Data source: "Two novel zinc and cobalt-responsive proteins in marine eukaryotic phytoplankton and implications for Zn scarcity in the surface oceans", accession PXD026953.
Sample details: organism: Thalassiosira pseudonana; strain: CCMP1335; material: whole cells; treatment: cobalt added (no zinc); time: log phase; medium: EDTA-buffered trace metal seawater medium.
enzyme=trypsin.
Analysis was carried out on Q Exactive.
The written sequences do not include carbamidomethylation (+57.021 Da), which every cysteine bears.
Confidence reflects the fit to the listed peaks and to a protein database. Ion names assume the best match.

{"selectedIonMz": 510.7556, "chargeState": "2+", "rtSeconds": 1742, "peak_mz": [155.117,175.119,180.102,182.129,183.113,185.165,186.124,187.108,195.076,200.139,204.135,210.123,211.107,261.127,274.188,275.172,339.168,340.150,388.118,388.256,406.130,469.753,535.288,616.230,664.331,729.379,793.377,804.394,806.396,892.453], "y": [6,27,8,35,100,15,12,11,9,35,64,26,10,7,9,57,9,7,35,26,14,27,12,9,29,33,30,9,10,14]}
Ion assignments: 204.135 = y2, 275.172 = y3, 388.256 = y4, 535.288 = y5, 664.331 = y6, 793.377 = y7, 892.453 = y8, 186.124 = y2-18, 187.108 = y2-17, 729.379 = y7-64, 210.123 = b2-18, 211.107 = b2-17, 339.168 = b3-18, 340.150 = b3-17, 616.230 = b5-17, 200.139 = a2, 261.127 = internal M(ox)L, 388.118 = internal EEM(ox)-18, 406.130 = internal EEM(ox)
Proposed peptides:
1. QVEEM(ox)LAGK (99%)
Modifications: oxidation on M5
Elemental formula: C42H73N11O16S
Explained intensity: 63%
Cleavages seen: 7 of 8
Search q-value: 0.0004
Protein match: Synthase of ATP synthase (THAPSDRAFT_29359, B8C8L2)
Neutral mass: 1019.497 Da
Stretches of unproven order: G8-K9